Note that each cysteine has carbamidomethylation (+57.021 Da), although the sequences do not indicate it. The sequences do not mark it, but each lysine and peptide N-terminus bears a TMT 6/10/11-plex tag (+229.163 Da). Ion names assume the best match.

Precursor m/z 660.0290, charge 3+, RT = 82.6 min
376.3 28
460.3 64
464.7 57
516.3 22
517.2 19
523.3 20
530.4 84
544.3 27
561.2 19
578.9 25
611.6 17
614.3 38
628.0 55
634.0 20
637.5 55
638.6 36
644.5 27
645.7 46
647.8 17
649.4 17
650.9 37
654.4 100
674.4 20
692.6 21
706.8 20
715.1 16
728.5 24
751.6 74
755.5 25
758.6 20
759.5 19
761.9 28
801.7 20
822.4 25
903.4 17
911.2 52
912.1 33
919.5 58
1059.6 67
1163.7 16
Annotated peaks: {"y1": 376.3, "y7^2+": 460.3, "b6^2+": 464.7, "y2": 523.3, "b7^2+": 530.4, "y9^2+": 561.2, "b8^2+": 578.9, "b9^2+": 614.3, "y4": 637.5, "parent-H2O^3+": 654.4, "b12^2+": 728.5, "y5": 751.6, "b13^2+": 801.7, "y6": 822.4, "y7": 919.5, "b7": 1059.6}
Top hit: RCPTLAMPANGGFK [0.99]
Modifications: only the fixed ones | Monoisotopic mass: 1977.0694 Da | Precursor error: -2.1 ppm | Intensity explained: 55% | Bond coverage: 8 of 13 | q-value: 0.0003 | Taxon: Homo sapiens | Residues whose order the peaks leave open: R1-L5

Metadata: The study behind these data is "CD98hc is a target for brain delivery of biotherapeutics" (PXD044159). The sample was sourced from Homo sapiens. The proteins underwent trypsin digestion. Which instrument and fragmentation? Orbitrap Fusion and CID. MS2 resolution: low (0.5 m/z tolerance).